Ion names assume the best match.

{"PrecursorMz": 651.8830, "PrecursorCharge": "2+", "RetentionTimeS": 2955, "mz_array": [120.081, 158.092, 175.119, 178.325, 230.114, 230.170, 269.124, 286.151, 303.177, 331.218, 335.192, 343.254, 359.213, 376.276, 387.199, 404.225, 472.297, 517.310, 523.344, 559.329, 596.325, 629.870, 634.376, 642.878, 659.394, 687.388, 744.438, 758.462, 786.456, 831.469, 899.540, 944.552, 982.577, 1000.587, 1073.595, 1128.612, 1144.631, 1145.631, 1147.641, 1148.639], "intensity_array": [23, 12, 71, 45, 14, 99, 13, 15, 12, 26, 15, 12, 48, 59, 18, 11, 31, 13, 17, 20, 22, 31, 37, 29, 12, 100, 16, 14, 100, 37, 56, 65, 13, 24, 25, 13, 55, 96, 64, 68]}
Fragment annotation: 158.092 [y1-NH3], 175.119 [y1], 230.114 [internal TQ], 230.170 [tag ion], 286.151 [y2-NH3], 303.177 [y2], 331.218 [a1], 359.213 [b1], 387.199 [y3-NH3], 404.225 [y3], 472.297 [b2], 517.310 [y4], 559.329 [b3], 642.878 [prec-H2O(2+)], 659.394 [a4], 687.388 [b4], 744.438 [y6], 758.462 [a5], 786.456 [b5], 831.469 [y7], 899.540 [b6], 944.552 [y8], 982.577 [b7-H2O], 1000.587 [b7]
Proposed sequence: (+229.16)-ELSQVLTQR 0.99
Modified residues: a TMT 6/10/11-plex tag on the N-terminus
Chemical formula: C53[13C]4H100N15[15N]O18
Monoisotopic mass: 1301.7506 Da
Precursor error: +0.6 ppm
Backbone bonds with an ion: 8 of 8
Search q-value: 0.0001
Species: Mus musculus
Neutral mass: 1301.751 Da
Residues whose order the peaks leave open: none

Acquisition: Taxon: Mus musculus. Sample conditions: strain: C57BL/6J; material: quadriceps muscle; extract: TiO2 phosphopeptide enrichment (acetyl-lysine flow-through); sex: male; mixed groups: young, aged, aged + Corylin, pooled reference. Proteolysis: trypsin. MS used: Orbitrap Fusion Lumos.